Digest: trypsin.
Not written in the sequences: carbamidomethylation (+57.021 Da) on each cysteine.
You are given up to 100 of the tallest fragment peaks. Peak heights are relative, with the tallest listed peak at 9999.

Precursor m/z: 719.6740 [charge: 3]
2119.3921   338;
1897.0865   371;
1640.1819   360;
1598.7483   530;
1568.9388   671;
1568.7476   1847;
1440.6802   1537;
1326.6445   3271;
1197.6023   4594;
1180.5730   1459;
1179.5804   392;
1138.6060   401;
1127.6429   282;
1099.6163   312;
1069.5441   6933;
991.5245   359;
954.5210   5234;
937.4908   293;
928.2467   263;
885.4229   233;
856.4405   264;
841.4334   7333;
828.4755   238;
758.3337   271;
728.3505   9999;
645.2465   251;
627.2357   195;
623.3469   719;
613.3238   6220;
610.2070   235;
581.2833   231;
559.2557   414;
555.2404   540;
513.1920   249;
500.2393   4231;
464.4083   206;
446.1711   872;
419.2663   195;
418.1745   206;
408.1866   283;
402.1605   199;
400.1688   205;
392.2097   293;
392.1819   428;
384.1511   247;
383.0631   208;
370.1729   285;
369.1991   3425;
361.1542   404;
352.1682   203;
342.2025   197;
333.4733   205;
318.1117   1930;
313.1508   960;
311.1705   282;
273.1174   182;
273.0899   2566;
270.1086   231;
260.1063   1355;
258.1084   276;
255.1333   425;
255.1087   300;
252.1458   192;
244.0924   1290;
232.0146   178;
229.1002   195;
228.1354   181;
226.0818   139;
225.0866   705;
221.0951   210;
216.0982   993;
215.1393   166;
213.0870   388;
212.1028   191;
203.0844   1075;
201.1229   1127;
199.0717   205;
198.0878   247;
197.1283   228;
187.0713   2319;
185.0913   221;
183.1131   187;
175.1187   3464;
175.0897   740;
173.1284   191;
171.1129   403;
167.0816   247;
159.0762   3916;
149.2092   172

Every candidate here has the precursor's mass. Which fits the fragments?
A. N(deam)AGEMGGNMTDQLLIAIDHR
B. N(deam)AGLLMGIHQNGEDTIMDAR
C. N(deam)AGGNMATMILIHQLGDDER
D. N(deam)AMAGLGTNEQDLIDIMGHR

D fits best. Matched ions (b and y): 3 for A, 3 for B, 3 for C and 16 for D.

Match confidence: high, 98%
Fragment annotation:
159.0762  a2
171.1129  GL internal
175.0897  AM-CO internal
175.1187  y1
187.0713  b2
198.0878  TN-H2O internal
203.0844  AM internal
216.0982  TN internal
226.0818  NE-H2O internal
228.1354  GLG internal
244.0924  NE internal
255.1087  GTN-H2O internal
258.1084  EQ internal
260.1063  MAG internal
273.1174  GTN internal
318.1117  b3
342.2025  DLI internal
369.1991  y3
402.1605  GTNE internal
418.1745  a5
446.1711  b5
500.2393  y4
559.2557  b6
613.3238  y5
728.3505  y6
841.4334  y7
937.4908  y8-NH3
954.5210  y8
1069.5441  y9
1180.5730  y10-NH3
1197.6023  y10
1326.6445  y11
1440.6802  y12
1598.7483  y14